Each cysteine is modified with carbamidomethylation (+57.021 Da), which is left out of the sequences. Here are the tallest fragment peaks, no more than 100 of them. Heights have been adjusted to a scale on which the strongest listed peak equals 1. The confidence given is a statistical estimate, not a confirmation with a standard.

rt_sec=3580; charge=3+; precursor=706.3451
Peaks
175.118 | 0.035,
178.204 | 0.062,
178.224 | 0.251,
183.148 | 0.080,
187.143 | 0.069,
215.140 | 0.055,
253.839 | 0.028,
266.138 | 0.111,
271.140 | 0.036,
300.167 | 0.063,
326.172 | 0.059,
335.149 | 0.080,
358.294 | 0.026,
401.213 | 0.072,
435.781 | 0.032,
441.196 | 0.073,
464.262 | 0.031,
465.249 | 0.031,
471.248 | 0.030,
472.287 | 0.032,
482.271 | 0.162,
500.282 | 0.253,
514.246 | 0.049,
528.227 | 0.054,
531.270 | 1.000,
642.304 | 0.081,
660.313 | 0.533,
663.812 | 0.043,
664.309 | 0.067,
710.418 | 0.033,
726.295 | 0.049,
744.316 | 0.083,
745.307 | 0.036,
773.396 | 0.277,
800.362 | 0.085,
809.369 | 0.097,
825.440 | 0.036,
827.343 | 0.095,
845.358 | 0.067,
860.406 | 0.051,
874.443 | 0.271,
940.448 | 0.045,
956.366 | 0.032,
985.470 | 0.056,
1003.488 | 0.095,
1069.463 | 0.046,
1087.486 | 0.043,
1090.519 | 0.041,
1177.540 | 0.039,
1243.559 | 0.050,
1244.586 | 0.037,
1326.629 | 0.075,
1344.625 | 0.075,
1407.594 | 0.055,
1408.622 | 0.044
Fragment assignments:
| m/z | ion |
|---|---|
| 175.118 | y1 |
| 187.143 | int. TL-CO |
| 215.140 | int. TL |
| 266.138 | y4++ |
| 300.167 | b2 |
| 326.172 | int. PID |
| 335.149 | y2 |
| 401.213 | b3 |
| 441.196 | int. PIDD |
| 472.287 | a4 |
| 482.271 | b4-H2O |
| 500.282 | b4 |
| 514.246 | y4-NH3 |
| 528.227 | int. PIDDS |
| 531.270 | y4 |
| 642.304 | y5-H2O |
| 660.313 | y5 |
| 663.812 | b12-H2O++ |
| 664.309 | b12-NH3++ |
| 710.418 | b6 |
| 773.396 | y6 |
| 800.362 | y14-H2O++ |
| 809.369 | y14++ |
| 825.440 | b7 |
| 874.443 | y7 |
| 985.470 | y8-H2O |
| 1003.488 | y8 |
| 1090.519 | y9 |
| 1177.540 | y10 |
| 1344.625 | b12 |
| 1407.594 | y12 |
Candidate: GK[GG]TVPIDDSSETLEPVCR
ID confidence: very strong
Modifications: a diglycine remnant of ubiquitin on K2; Chemical formula: C87H145N25O34S; Explained intensity: 75%; Bond coverage: 14 of 17; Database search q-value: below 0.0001; Source protein: Ubiquitin carboxyl-terminal hydrolase 16 (USP16, Q9Y5T5); Residues: 8-25; Taxon: Homo sapiens; Order not fixed by the main ion series: G1-K2, P5-I6, P15-V16

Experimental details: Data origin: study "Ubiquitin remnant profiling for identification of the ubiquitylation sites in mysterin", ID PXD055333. The biological material was derived from Homo sapiens. Sample conditions: strain: HEK293T; material: cells; extract: K-ε-GG ubiquitin remnant peptide enrichment. Protease used: trypsin. The fragmentation method was HCD, and the measurements were made on Orbitrap Fusion Lumos.